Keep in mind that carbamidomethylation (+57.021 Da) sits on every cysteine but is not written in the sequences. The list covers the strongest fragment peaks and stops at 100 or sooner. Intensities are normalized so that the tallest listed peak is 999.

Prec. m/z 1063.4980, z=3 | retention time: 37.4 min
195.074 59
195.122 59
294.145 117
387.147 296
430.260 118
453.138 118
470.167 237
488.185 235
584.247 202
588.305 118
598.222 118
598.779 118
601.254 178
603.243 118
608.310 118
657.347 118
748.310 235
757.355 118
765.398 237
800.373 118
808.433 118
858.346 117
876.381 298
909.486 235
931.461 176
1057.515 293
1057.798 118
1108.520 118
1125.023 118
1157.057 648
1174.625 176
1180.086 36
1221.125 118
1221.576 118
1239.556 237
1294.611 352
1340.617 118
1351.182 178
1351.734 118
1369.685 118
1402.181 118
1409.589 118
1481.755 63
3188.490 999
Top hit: CPETLFQPAFIGMESAGIHETTYNSIM[Oxidation]K [fairly confident, 90%]
Modifications: oxidation on M27 | Calculated monoisotopic mass: 3187.4664 Da | Precursor mass error: +1.8 ppm
What each peak is: 294.145 is y2; 470.167 is b4-H2O; 488.185 is b4; 588.305 is internal PETLF; 601.254 is b5; 608.310 is y5; 876.381 is b7; 1108.520 is b20^2+; 1157.057 is y21^2+; 1221.576 is y10-H2O; 1239.556 is y10; 1294.611 is y23^2+; 3188.490 is p

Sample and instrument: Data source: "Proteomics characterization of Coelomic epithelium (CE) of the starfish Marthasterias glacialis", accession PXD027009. Experimental condition: organism: Marthasterias glacialis; material: arm perivisceral coelomic epithelium; health: non-regenerating; extract: water-soluble proteins (PBS). The proteins underwent trypsin digestion. What were the spectra measured on? TripleTOF 5600.